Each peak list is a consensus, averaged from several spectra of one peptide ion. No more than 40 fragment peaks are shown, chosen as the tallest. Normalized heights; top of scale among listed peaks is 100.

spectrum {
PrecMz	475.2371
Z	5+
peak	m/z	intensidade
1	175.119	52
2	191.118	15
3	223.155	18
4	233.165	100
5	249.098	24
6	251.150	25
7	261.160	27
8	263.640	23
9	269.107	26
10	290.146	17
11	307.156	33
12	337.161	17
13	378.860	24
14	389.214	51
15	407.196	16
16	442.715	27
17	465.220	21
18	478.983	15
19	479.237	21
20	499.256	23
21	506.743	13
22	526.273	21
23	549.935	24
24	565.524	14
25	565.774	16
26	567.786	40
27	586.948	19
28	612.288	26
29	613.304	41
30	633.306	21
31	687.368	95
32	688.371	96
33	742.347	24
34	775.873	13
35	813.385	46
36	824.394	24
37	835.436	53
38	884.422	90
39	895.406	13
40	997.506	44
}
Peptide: IFAQHQPDAVMHLAAESHVDR
Confidence: 99%
PTMs: none
Intensity explained: 70%
Bonds covered: 15 of 20
From protein: dTDP-glucose 4,6-dehydratase 1 (rfbB, P37759)
Position in protein: 68-88
Species: Escherichia coli
Interpreted peaks: 175.12 = y(1), 223.16 = internal HL-CO, 233.17 = a(2), 251.15 = internal HL, 261.16 = b(2), 263.64 = y(4)(2+), 269.11 = internal MH, 290.15 = y(2), 307.16 = y(5)(2+), 337.16 = internal AQH, 378.86 = y(10)(3+), 389.21 = y(3), 407.20 = y(7)(2+), 442.72 = y(8)(2+), 465.22 = internal AQHQ, 479.24 = y(13)(3+), 499.26 = y(9)(2+), 526.27 = y(4), 549.94 = y(15)(3+), 567.79 = y(10)(2+), 613.30 = y(5), 633.31 = y(11)(2+), 742.35 = y(6), 775.87 = y(14)(2+), 813.39 = y(7), 824.39 = y(15)(2+), 884.42 = y(8), 997.51 = y(9)

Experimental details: The sample derives from Escherichia coli. Fragmentation was done with HCD.